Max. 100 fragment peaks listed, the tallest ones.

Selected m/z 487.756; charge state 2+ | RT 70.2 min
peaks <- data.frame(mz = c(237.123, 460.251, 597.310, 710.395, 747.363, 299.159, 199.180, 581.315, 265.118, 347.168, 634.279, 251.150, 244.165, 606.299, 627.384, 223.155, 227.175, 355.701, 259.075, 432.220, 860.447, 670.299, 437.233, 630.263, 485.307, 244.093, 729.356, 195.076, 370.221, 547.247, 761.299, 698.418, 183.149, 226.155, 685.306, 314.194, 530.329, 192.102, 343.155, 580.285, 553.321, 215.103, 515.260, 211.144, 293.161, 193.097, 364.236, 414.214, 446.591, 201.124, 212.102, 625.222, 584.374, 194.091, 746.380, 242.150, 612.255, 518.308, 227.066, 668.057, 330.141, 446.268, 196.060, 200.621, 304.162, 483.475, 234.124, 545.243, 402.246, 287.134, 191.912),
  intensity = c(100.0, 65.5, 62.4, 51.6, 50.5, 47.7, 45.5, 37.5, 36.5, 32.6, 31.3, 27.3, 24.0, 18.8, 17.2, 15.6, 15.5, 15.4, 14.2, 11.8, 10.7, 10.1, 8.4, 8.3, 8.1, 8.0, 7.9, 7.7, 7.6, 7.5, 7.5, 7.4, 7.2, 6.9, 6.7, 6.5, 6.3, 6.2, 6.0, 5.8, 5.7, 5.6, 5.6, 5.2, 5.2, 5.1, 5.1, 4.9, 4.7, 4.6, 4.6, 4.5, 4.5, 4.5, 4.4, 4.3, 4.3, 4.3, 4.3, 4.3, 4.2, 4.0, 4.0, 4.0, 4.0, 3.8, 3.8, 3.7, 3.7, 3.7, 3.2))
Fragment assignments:
mz,ion
347.168,y3
460.251,y4
597.310,y5
299.159,y5(2+)
710.395,y6
355.701,y6(2+)
437.233,y7(2+)
265.118,b2
515.260,b4
330.141,y3-NH3
580.285,y5-NH3
237.123,a2
223.155,int LH-CO
251.150,int LH
364.236,int LHI
414.214,int YLH
Assignment: TYLHIGDR
Confidence: 0.99
PTMs: none | Matched intensity: 48% | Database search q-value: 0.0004 | From protein: Acyl-[acyl-carrier-protein]--UDP-N-acetylglucosamine O-acyltransferase (lpxA, Q8KAZ0) | Residues: 78-85 | Organism: Chlorobaculum tepidum | Measured neutral mass: 973.497 Da

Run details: Species sampled: Chlorobaculum tepidum TLS. Sample conditions: material: whole cell lysate; time: 40 hours post incubation. The proteins underwent trypsin digestion. Fragmented by HCD.